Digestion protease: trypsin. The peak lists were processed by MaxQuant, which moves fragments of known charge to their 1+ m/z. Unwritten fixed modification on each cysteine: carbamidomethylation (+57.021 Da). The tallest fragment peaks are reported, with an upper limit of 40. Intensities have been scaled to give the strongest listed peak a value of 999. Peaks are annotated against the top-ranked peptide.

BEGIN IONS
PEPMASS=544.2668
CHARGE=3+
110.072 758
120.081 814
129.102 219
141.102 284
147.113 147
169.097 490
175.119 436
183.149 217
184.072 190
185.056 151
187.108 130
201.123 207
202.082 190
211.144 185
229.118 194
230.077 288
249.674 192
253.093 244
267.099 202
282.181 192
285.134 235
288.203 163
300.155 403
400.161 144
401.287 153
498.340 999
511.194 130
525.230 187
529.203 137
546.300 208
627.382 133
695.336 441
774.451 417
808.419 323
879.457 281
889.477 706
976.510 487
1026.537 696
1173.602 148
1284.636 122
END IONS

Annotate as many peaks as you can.
immonium H (110.072) | immonium F (120.081) | y1 (175.119) | PI-28 internal (183.149) | VE-28 internal (201.123) | a2 (202.082) | PI internal (211.144) | VE internal (229.118) | b2 (230.077) | y4^2 (249.674) | HD internal (253.093) | FH internal (285.134) | y2 (288.203) | FHD internal (400.161) | y3 (401.287) | y4 (498.340) | EFHD internal (529.203) | y5 (627.382) | y6 (774.451) | y7 (889.477) | y8 (1026.537) | y9 (1173.602) | y10-18 (1284.636)

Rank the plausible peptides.
* NDVEFHDFEPIIR: 99%

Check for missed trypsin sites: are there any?
None were missed.

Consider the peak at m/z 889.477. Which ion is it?
Peak m/z 889.477 -> y7: the last 7 residues (DFEPIIR), charge 1+.

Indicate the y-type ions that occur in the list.
y1, y2, y3, y4, y5, y6, y7, y8 and y9.